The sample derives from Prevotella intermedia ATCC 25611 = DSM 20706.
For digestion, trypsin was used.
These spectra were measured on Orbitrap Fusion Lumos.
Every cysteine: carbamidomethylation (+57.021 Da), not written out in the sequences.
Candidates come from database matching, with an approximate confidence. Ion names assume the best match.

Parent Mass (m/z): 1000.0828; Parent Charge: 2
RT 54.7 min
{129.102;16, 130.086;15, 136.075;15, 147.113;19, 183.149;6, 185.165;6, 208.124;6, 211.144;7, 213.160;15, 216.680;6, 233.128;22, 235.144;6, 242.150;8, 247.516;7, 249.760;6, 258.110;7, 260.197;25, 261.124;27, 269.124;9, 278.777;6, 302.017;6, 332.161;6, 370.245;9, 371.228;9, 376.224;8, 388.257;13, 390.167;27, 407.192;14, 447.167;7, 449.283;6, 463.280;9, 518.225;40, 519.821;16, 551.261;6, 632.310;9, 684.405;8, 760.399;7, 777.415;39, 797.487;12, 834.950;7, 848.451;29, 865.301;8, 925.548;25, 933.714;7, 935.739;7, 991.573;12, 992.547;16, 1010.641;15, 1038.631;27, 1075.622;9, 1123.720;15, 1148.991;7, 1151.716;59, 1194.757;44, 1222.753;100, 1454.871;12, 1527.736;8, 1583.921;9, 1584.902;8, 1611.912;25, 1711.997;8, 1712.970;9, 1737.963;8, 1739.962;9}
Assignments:
ion	m/z
y1	147.113
y2	260.197
y3	388.257
y6	777.415
y7	848.451
b6	684.405
b7	797.487
b8	925.548
b8^2+	463.280
b9	1038.631
b9^2+	519.821
b10	1151.716
b11	1222.753
b14	1611.912
b15	1739.962
y1-H2O	129.102
y1-NH3	130.086
y3-H2O	370.245
y3-NH3	371.228
b2-NH3	269.124
a9	1010.641
a10	1123.720
a11	1194.757
a14	1583.921
precursor-NH3^2+	991.573
int. PY-CO	233.128
int. LQ	242.150
int. EQ	258.110
int. PY	261.124
int. APY	332.161
int. PYE	390.167
int. PYEQ	518.225
imm Y	136.075
Candidate: ERIATLLQLLAPYEQIK (strong)
Mods: none | Formula: C92H155N23O26 | Error: -0.2 ppm | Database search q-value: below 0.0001 | Precursor neutral mass: 1998.151 Da | Order taken from the database: E1-L6, P12-E14